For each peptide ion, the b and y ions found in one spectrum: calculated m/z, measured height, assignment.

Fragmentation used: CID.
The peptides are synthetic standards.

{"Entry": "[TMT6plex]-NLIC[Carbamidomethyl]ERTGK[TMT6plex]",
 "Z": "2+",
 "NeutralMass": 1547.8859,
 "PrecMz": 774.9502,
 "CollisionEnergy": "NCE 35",
 "mass": [344.213,345.727,376.276,410.248,433.297,457.297,490.263,508.281,534.345,546.805,558.805,570.381,587.316,603.347,690.446,730.412,819.489,859.455,979.519,1015.556,1092.603,1116.603,1173.625,1205.687],
 "intensity": [36,1,23,3,17,55,8,13,32,14,10,61,12,26,100,93,15,73,52,20,55,8,13,32],
 "ann": ["b1","y4(2+)","y1","y5(2+)","y2","b2","y6(2+)","b6(2+)","y3","y7(2+)","b7(2+)","b3","b8(2+)","y8(2+)","y4","b4","y5","b5","y6","b6","y7","b7","b8","y8"]}

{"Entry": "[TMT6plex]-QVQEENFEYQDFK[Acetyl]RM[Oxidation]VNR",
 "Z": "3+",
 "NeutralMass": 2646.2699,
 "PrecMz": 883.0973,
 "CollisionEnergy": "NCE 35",
 "mass": [289.162,346.187,358.229,388.230,431.240,457.297,504.774,535.266,562.287,585.356,626.317,691.367,707.848,714.398,772.370,843.441,845.904,861.472,902.925,957.484,967.447,978.962,1008.541,1031.968,1057.013,1095.997,1104.552,1123.568,1130.531,1145.531,1180.065,1233.595,1237.086,1251.626,1396.658,1524.717,1543.732,1639.744,1690.801,1786.812,1804.844,1956.918],
 "intensity": [4,2,63,10,3,51,72,8,6,51,2,7,74,71,12,77,21,12,16,54,52,6,11,8,41,19,43,7,20,68,13,100,48,4,15,12,4,66,1,3,8,2],
 "ann": ["y2","y5(2+)","b1","y3","y6(2+)","b2","y7(2+)","y4","y8(2+)","b3","y9(2+)","y5","y10(2+)","b4","y11(2+)","b5","y12(2+)","y6","y13(2+)","b6","y14(2+)","b13(2+)","y7","y15(2+)","b14(2+)","y16(2+)","b7","y8","b15(2+)","y17(2+)","b16(2+)","b8","b17(2+)","y9","b9","b10","y11","b11","y12","b12","y13","b13"]}

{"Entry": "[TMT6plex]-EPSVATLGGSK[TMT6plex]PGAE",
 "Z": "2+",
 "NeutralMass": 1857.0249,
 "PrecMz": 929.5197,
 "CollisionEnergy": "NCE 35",
 "mass": [359.213,373.172,456.266,543.298,642.366,713.403,730.430,743.438,750.417,814.451,817.462,820.475,855.993,874.483,931.505,984.556,1041.578,1044.589,1128.610,1145.636,1216.673,1315.742,1485.868,1499.827],
 "intensity": [27,11,2,7,15,10,15,100,7,17,4,7,38,10,4,6,3,11,9,22,21,4,10,48],
 "ann": ["b1","y4","b2","b3","b4","b5","y5","b11(2+)","y14(2+)","b6","y6","b13(2+)","b14(2+)","y7","y8","b8","b9","y9","b10","y10","y11","y12","b11","y14"]}

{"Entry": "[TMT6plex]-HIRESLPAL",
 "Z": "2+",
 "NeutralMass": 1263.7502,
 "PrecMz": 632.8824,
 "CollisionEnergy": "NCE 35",
 "mass": [203.139,300.192,367.229,383.232,413.276,426.748,480.313,483.290,500.308,531.817,567.335,636.414,765.457,785.452,852.489,898.536,965.573,1133.663],
 "intensity": [2,31,12,8,11,25,8,46,42,71,100,1,4,10,7,18,66,3],
 "ann": ["y2","y3","b1","b4(2+)","y4","b5(2+)","b2","b6(2+)","y5","b7(2+)","b8(2+)","b3","b4","y7","b5","y8","b6","b8"]}

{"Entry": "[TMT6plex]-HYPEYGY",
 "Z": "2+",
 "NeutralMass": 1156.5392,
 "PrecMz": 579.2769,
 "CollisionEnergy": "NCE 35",
 "mass": [182.081,239.103,367.229,378.698,402.166,460.229,488.740,530.292,531.209,627.345,628.261,756.388,791.325,919.451,976.473],
 "intensity": [3,6,11,31,14,68,100,54,14,2,32,43,8,12,5],
 "ann": ["y1","y2","b1","b4(2+)","y3","b5(2+)","b6(2+)","b2","y4","b3","y5","b4","y6","b5","b6"]}

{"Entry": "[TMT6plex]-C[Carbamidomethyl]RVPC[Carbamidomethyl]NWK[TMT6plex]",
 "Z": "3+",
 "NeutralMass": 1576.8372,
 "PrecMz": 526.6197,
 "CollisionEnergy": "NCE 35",
 "mass": [188.642,273.655,281.681,323.189,371.715,376.276,390.201,418.718,451.731,467.244,508.752,516.779,546.302,562.355,594.829,601.792,645.370,676.398,742.423,836.429,902.454,933.481,1016.497,1032.550,1202.576],
 "intensity": [1,70,10,15,8,100,22,5,41,41,65,8,9,90,14,30,15,71,4,16,4,41,4,8,3],
 "ann": ["y1(2+)","b2(2+)","y2(2+)","b3(2+)","b4(2+)","y1","b1","y4(2+)","b5(2+)","y5(2+)","b6(2+)","y6(2+)","b2","y2","y7(2+)","b7(2+)","b3","y3","b4","y4","b5","y5","b6","y6","b7"]}

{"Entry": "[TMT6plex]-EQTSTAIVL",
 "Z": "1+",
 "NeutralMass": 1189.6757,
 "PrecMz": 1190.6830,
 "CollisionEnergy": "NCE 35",
 "mass": [359.213,487.271,588.319,675.351,776.399,847.436,960.520,1059.588],
 "intensity": [3,9,11,11,26,78,100,57],
 "ann": ["b1","b2","b3","b4","b5","b6","b7","b8"]}